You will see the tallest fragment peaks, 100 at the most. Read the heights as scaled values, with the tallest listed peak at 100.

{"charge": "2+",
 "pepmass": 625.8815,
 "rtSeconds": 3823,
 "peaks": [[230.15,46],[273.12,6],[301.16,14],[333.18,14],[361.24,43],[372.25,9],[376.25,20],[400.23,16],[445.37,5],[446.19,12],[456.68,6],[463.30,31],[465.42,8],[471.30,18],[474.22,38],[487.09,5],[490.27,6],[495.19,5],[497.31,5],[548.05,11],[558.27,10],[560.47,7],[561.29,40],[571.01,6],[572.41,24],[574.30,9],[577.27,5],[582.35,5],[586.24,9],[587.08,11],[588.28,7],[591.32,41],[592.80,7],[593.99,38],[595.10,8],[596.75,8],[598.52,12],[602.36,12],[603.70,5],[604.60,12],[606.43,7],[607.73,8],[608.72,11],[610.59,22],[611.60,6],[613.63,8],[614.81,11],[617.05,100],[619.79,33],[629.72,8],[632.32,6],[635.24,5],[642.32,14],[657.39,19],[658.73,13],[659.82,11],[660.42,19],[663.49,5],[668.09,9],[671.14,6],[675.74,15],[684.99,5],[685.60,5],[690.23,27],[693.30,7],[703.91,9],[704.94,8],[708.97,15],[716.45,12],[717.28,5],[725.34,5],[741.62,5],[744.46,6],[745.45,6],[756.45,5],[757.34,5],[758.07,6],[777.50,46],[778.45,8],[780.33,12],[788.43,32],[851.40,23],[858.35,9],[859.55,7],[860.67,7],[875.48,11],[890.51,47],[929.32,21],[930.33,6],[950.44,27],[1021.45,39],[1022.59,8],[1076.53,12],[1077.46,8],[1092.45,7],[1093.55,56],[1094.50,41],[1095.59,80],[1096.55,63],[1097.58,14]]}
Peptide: [+229.1629]-MLSVQSK[+229.1629] (confidence 99%)
PTMs: a TMT 6/10/11-plex tag on the N-terminus and a TMT 6/10/11-plex tag on K7
Elemental formula: C49[13C]8H101N11[15N]2O15S
Precursor error: +1.2 ppm
Share of listed intensity explained: 32%
Bonds covered: 6 of 6
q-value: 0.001
Precursor neutral mass: 1249.748 Da
Stretches of unproven order: none
What each peak is:
- 333.18: a1
- 361.24: b1
- 376.25: y1
- 446.19: a2 or y2-NH3
- 463.30: y2
- 474.22: b2
- 561.29: b3
- 574.30: y3-NH3
- 591.32: y3
- 617.05: parent-H2O 2+
- 642.32: b4-H2O
- 660.42: b4
- 777.50: y5
- 778.45: y5 isotope
- 788.43: b5
- 858.35: b6-NH3
- 875.48: b6
- 890.51: y6

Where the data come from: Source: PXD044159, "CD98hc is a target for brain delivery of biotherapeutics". Derived from Homo sapiens. Proteolytic enzyme: trypsin. Mass spectrometer: Orbitrap Fusion. Fragmentation method: CID. Fragment masses are of low resolution, good to about 0.5 m/z.